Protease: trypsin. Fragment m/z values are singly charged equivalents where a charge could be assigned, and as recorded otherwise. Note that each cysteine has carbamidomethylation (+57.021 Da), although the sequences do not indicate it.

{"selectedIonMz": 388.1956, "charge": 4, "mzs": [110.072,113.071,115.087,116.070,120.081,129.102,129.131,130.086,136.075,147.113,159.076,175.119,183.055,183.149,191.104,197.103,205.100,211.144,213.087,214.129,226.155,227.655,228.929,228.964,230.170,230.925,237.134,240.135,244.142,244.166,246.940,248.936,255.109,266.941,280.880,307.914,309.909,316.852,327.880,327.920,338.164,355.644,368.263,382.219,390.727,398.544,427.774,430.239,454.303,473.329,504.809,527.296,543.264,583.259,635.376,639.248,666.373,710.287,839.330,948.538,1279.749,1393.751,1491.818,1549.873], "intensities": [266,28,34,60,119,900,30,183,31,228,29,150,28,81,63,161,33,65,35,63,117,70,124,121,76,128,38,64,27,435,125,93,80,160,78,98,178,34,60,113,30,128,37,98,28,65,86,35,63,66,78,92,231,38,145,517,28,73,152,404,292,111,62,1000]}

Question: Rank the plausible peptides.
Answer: DRHDDAEEKPLPK, probability 99%

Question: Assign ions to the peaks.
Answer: 110.072 (immonium H), 129.102 (y1-H2O), 130.086 (y1-NH3), 147.113 (y1), 205.100 (b3(2+)), 226.155 (y2-H2O), 227.655 (y4(2+)), 244.142 (a2), 244.166 (y2), 255.109 (b2-NH3), 355.644 (b6(2+)), 454.303 (y4), 639.248 (b5), 710.287 (b6), 839.330 (b7)

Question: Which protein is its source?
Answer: Eukaryotic translation initiation factor 4B (LOC118270046, A0A9R0D660, Spodoptera frugiperda), residues 570 to 582 (shared; other genes: 1).

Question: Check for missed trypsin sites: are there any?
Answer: The count is 1, after R2.

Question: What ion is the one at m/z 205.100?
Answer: It is b3(2+) at m/z 205.100: the first 3 residues (DRH), charge 2+.

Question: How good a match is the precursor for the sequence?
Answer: The error is 0.0 ppm relative to the theoretical m/z of 388.1956.